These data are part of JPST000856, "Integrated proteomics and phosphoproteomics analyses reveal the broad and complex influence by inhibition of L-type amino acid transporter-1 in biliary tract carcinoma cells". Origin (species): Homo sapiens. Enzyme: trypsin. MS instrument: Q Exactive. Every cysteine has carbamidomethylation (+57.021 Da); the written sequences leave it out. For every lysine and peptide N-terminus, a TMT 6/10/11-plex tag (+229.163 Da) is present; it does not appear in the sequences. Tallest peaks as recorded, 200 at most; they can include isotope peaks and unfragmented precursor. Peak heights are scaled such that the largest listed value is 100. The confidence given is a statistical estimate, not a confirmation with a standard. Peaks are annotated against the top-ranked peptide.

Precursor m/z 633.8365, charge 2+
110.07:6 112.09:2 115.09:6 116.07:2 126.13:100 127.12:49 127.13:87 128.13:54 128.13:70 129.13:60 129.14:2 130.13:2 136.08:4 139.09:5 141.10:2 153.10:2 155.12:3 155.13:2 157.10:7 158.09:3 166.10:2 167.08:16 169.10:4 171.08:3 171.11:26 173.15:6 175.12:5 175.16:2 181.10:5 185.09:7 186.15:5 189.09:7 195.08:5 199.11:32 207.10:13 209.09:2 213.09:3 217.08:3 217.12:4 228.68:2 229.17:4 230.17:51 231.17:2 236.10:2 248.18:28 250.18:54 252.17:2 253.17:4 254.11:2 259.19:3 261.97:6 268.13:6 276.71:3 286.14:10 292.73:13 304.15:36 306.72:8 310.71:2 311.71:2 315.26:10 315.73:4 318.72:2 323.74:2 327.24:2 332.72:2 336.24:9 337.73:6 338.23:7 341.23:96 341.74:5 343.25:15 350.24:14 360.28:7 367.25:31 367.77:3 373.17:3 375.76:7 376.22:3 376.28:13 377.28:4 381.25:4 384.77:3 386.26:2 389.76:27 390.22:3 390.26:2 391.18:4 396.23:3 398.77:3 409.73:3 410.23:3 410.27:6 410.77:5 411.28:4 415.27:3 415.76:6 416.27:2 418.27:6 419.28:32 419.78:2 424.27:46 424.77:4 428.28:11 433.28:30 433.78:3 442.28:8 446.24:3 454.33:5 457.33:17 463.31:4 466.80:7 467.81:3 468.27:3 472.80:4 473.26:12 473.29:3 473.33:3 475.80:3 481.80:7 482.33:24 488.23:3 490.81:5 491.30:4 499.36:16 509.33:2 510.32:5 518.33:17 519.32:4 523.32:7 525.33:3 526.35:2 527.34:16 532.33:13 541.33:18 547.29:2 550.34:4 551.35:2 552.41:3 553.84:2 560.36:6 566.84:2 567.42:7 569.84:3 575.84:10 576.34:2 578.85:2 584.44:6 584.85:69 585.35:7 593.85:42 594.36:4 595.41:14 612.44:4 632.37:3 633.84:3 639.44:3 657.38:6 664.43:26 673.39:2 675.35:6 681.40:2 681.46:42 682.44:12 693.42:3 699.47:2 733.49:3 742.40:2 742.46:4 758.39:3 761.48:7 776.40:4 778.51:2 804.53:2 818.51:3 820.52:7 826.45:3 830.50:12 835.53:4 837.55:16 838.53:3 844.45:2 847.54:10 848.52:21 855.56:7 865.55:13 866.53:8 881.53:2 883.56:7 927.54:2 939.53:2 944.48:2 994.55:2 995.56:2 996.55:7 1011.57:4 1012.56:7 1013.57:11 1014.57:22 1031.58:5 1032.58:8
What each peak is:
| m/z | ion |
|---|---|
| 112.09 | imm(R-NH3) |
| 126.13 | tag reporter |
| 127.12 | tag reporter |
| 127.13 | tag reporter |
| 128.13 | tag reporter |
| 128.13 | tag reporter |
| 129.13 | tag reporter |
| 129.14 | tag reporter |
| 130.13 | tag reporter |
| 189.09 | y2-H2O |
| 207.10 | y2 |
| 230.17 | intact tag |
| 231.17 | intact tag iso1 |
| 286.14 | y3-H2O |
| 304.15 | y3 |
| 315.26 | a1 |
| 341.23 | b4-H2O 2+ |
| 341.74 | b4-H2O 2+ iso1 |
| 343.25 | b1 |
| 350.24 | b4 2+ |
| 373.17 | y4-H3PO4 |
| 389.76 | b5-H2O 2+ |
| 390.26 | b5-H2O 2+ iso1 |
| 398.77 | b5 2+ |
| 433.28 | b6-H3PO4 2+ |
| 433.78 | b6-H3PO4 2+ iso1 |
| 473.26 | b6-H2O 2+ |
| 481.80 | b7-H3PO4 2+ |
| 482.33 | b2-NH3 |
| 499.36 | b2 |
| 532.33 | b8-H3PO4 2+ |
| 584.44 | a3 |
| 584.85 | p-H3PO4 2+ |
| 585.35 | p-H3PO4 2+ iso1 |
| 595.41 | b3-NH3 |
| 612.44 | b3 |
| 633.84 | p 2+ |
| 681.46 | b4-H2O |
| 682.44 | b4-NH3 |
| 699.47 | b4 |
| 778.51 | b5-H2O |
| 826.45 | y8-H3PO4 |
| 865.55 | b6-H3PO4 |
Possible identities:
1) LRLSPS[+79.9663]PTS 50%
2) LRLS[+79.9663]PSPTS 45%
Localization is not certain.
Protein match: Prelamin-A/C (LMNA, P02545)
Observed mass: 1265.658 Da